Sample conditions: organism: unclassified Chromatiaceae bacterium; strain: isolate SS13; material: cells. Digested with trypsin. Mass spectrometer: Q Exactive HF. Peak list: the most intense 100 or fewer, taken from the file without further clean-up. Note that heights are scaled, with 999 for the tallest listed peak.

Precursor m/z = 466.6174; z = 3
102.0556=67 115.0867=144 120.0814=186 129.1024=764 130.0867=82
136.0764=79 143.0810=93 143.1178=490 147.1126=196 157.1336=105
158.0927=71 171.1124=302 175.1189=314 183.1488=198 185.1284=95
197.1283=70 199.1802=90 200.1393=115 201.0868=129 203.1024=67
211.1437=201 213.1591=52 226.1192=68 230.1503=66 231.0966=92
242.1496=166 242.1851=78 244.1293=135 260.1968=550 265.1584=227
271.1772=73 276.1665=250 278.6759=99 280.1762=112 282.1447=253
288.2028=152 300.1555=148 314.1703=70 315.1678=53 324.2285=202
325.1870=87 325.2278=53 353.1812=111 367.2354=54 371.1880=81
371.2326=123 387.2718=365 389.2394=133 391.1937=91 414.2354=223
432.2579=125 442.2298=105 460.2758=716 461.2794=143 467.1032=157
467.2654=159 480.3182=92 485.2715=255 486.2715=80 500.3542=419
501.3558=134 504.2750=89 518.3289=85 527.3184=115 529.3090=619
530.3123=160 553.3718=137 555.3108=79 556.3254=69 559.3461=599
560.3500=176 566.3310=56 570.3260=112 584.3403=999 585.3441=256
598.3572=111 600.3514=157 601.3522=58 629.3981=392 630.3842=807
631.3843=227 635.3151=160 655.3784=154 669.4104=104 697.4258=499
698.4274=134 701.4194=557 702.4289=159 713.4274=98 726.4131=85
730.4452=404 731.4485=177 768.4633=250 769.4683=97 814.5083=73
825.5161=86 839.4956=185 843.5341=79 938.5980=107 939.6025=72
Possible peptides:
* GIDKAVIAAVAELK (confident)
Modifications: none; Formula: C63H112N16O19; Error: +1.0 ppm; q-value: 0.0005; Residues whose order the peaks leave open: G1-I2, D3-K4
Peak annotations: y1+ 147.1126, y2+ 260.1968, y3+ 389.2394, y4+ 460.2758, y5+ 559.3461, y5++ 280.1762, y6+ 630.3842, y7+ 701.4194, y8+ 814.5083, b2+ 171.1124, b4+ 414.2354, b5+ 485.2715, b6+ 584.3403, b7+ 697.4258, b8+ 768.4633, b9+ 839.4956, y1-H2O+ 129.1024, y1-NH3+ 130.0867, y2-H2O+ 242.1851, y3-H2O+ 371.2326, b6-H2O+ 566.3310, a2+ 143.1178, AA-CO internal 115.0867, AA internal 143.0810, IA-CO internal 157.1336, IA internal 185.1284, KA internal 200.1393, AE internal 201.0868, VI internal 213.1591, AAV internal 242.1496, DK internal 244.1293, VAE-H2O internal 282.1447, VAE internal 300.1555, AEL internal 314.1703, DKA internal 315.1678, imm. E 102.0556, y4+ isotope 461.2794, b5+ isotope 486.2715, y5+ isotope 560.3500, b6+ isotope 585.3441, y6+ isotope 631.3843, b7+ isotope 698.4274, y7+ isotope 702.4289, b8+ isotope 769.4683